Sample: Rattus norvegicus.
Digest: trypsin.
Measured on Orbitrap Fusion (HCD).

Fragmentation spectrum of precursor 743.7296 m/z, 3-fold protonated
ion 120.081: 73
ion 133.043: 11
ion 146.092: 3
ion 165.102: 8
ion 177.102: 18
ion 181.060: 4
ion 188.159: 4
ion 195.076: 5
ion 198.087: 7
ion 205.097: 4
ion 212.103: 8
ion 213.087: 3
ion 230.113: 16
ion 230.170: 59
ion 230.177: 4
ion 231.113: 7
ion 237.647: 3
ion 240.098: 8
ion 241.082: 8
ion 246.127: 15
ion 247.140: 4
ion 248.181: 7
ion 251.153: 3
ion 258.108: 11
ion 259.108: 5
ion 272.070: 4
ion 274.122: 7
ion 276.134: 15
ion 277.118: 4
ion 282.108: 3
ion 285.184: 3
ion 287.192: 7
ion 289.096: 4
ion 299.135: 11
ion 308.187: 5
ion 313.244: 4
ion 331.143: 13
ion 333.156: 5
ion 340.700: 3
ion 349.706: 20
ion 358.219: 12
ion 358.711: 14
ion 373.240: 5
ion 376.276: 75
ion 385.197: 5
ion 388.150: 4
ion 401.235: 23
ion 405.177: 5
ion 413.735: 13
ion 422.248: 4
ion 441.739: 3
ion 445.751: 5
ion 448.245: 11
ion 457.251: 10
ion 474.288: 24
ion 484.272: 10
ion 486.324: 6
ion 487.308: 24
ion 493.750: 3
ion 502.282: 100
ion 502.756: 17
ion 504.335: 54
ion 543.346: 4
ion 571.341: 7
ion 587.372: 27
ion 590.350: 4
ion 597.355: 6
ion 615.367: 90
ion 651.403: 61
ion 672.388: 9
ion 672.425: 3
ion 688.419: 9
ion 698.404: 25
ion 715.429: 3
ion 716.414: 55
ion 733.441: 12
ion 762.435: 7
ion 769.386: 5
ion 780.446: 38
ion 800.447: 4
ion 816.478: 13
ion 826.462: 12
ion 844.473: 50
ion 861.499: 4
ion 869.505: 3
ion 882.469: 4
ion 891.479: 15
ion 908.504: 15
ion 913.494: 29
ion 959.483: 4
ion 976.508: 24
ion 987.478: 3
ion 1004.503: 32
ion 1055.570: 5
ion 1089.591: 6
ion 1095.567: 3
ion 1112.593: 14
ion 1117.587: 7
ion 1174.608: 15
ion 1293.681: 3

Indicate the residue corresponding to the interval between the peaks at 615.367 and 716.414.
Between the peaks lies a gap of 101.047, matching threonine (T), for which the residue mass is 101.048.

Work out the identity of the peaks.
376.276 [y1 +K[TMT6plex]]; 504.335 [y2 +Q]; 651.403 [y3 +F]; 780.446 [y4 +E]; 908.504 [y5 +Q]; 1055.570 [y6 +F]; 1112.593 [y7 +G]; 287.192 [b1 +[TMT6plex]-G]; 401.235 [b2 +N]; 502.282 [b3 +T]; 615.367 [b4 +L]; 716.414 [b5 +T]; 844.473 [b6 +Q]; 1004.503 [b7 +C[Carbamidomethyl]]; 1117.587 [b8 +L]; 1174.608 [b9 +G]; 486.324 [y2-H2O]; 487.308 [y2-NH3]; 762.435 [y4-H2O]; 891.479 [y5-NH3]; 445.751 [y5-H2O++]; 1095.567 [y7-NH3]; 484.272 [b3-H2O]; 597.355 [b4-H2O]; 698.404 [b5-H2O]; 826.462 [b6-H2O]; 987.478 [b7-NH3]; 373.240 [a2]; 474.288 [a3]; 587.372 [a4]; 688.419 [a5]; 816.478 [a6]; 976.508 [a7]; 1089.591 [a8]; 177.102 [int GF-CO]; 205.097 [int GF]; 212.103 [int TQ-H2O]; 230.113 [int TQ]; 240.098 [int QE-H2O]; 246.127 [int C[Carbamidomethyl]L-CO]; 258.108 [int QE]; 259.108 [int EF-H2O]; 274.122 [int C[Carbamidomethyl]L]; 276.134 [int FQ]; 277.118 [int EF]; 289.096 [int QC[Carbamidomethyl]]; 331.143 [int C[Carbamidomethyl]LG]; 333.156 [int GFQ]; 405.177 [int FQE]; 120.081 [immonium F]; 133.043 [immonium C(cam)]; 230.170 [tag ion]

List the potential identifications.
[TMT6plex]-GNTLTQC[Carbamidomethyl]LGFQEFQK[TMT6plex]
Certainty: 0.99
Runners-up: -

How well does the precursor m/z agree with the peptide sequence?
+0.2 ppm, based on a calculated m/z of 743.7295.

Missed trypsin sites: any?
There are none.

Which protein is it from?
Spectrin beta chain (LOC314251, A6HCB4), residues 1161 to 1175 (other genes whose proteins hold it: 1).

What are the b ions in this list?
b1, b2, b3, b4, b5, b6, b7, b8 and b9.